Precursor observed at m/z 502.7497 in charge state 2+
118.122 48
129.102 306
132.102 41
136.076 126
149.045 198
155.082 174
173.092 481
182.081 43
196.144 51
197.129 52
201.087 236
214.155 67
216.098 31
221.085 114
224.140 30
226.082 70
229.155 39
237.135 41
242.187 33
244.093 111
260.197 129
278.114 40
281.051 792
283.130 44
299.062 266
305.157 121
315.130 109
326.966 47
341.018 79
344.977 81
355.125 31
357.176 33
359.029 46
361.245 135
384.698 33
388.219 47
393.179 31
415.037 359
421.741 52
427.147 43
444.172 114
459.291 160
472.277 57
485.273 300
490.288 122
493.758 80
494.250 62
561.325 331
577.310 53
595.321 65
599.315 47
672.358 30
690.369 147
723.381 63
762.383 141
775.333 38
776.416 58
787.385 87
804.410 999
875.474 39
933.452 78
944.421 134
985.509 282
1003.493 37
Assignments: y1 +L = 132.102, y2 +K = 260.197, y3 +T = 361.245, y4 +E = 490.288, y5 +A = 561.325, y6 +E = 690.369, y7 +N = 804.410, y8 +E = 933.452, b2 +AE = 201.087, b3 +N = 315.130, b4 +E = 444.172, y2-H2O = 242.187, y4-H2O = 472.277, y4-NH3(2+) = 237.135, y6-H2O = 672.358, y7-NH3 = 787.385, b4-NH3 = 427.147, a2 = 173.092
First choice: AENEAETKL
Certainty: confident
Modified residues: none; Calculated mass: 1003.4822 Da; Precursor mass error: +2.6 ppm; Matched intensity: 39%; Bonds covered: 8 of 8; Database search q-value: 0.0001; Protein match: Bifunctional glutamate/proline--tRNA ligase (EPRS1, P07814); Position in protein: 1393-1401; Organism: Homo sapiens; Stretches of unproven order: none

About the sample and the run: Source species: Homo sapiens. The sample: material: primary tumor tissue (sigmoid colon); clinical group: colon adenocarcinoma; extract: HLA class I peptides (W6/32 immunoprecipitation). No digest: the peptides were measured without adding a protease. Spectra from Orbitrap Ascend.